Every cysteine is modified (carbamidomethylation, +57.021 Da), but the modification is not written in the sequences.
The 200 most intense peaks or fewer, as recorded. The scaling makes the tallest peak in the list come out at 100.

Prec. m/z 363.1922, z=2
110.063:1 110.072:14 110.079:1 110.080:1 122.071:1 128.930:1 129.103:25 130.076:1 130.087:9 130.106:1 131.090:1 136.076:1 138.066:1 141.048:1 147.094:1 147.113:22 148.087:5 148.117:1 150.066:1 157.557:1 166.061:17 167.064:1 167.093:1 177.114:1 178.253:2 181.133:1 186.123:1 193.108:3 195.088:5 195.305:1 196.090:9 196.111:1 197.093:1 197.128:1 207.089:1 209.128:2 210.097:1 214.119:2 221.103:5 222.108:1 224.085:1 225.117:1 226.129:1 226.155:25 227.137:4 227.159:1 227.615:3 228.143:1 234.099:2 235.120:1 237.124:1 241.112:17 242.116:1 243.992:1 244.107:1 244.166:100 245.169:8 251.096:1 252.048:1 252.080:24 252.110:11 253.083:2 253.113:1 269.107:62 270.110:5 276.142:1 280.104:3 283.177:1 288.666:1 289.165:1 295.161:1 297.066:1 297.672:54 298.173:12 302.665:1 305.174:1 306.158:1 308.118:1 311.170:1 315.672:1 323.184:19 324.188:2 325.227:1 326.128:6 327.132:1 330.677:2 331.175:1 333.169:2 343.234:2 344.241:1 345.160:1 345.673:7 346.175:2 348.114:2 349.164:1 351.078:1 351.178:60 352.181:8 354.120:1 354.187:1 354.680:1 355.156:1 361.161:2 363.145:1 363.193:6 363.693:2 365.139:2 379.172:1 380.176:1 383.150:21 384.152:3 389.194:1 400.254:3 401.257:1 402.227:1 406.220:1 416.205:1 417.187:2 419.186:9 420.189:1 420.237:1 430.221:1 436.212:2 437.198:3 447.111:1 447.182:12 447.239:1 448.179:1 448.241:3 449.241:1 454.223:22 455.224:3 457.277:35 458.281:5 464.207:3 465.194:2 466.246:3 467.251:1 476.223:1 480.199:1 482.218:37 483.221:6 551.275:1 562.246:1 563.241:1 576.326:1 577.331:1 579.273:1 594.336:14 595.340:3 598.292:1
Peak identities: 110.07 [immonium H], 129.10 [y(1)-H2O], 130.09 [y(1)-NH3], 130.11 [y(1)-H2O isotope], 131.09 [y(1)-NH3 isotope], 147.11 [y(1)], 148.12 [y(1) isotope], 167.09 [internal-HG-CO], 195.09 [internal-HG], 197.13 [internal-VP], 214.12 [internal-GGV], 226.16 [y(2)-H2O], 227.14 [y(2)-NH3], 227.16 [y(2)-H2O isotope], 228.14 [y(2)-NH3 isotope], 241.11 [a(2)], 242.12 [a(2) isotope], 244.17 [y(2)], 245.17 [y(2) isotope], 251.10 [b(2)-H2O], 252.11 [internal-HGG], 253.11 [internal-HGG isotope], 269.11 [b(2)], 270.11 [b(2) isotope], 297.67 [y(6)^2+], 298.17 [y(6)^2+ isotope], 308.12 [b(3)-H2O], 311.17 [internal-GGVP], 326.13 [b(3)], 327.13 [b(3) isotope], 343.23 [y(3)], 344.24 [y(3) isotope], 351.18 [internal-HGGV], 352.18 [internal-HGGV isotope], 354.19 [p-H2O^2+], 354.68 [p-NH3^2+], 355.16 [a(4)], 363.19 [p^2+], 363.69 [p^2+ isotope], 365.14 [b(4)-H2O], 383.15 [b(4)], 384.15 [b(4) isotope], 400.25 [y(4)], 401.26 [y(4) isotope], 454.22 [a(5)], 455.22 [a(5) isotope], 457.28 [y(5)], 458.28 [y(5) isotope], 464.21 [b(5)-H2O], 482.22 [b(5)], 483.22 [b(5) isotope], 551.28 [a(6)], 579.27 [b(6)], 594.34 [y(6)], 595.34 [y(6) isotope]
Sequence: MHGGVPK
Confidence: secure, 99%
Modified residues: none
Elemental formula: C31H52N10O8S
Monoisotopic mass: 724.3690 Da
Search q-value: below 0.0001

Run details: The biological material was derived from Moorella thermoacetica ATCC 39073. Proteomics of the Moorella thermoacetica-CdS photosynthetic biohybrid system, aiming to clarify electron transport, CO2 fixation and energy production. Conditions of this sample: strain: ATCC 39073. For digestion, trypsin was used. Spectra were acquired by HCD fragmentation; the instrument was Orbitrap Fusion Lumos.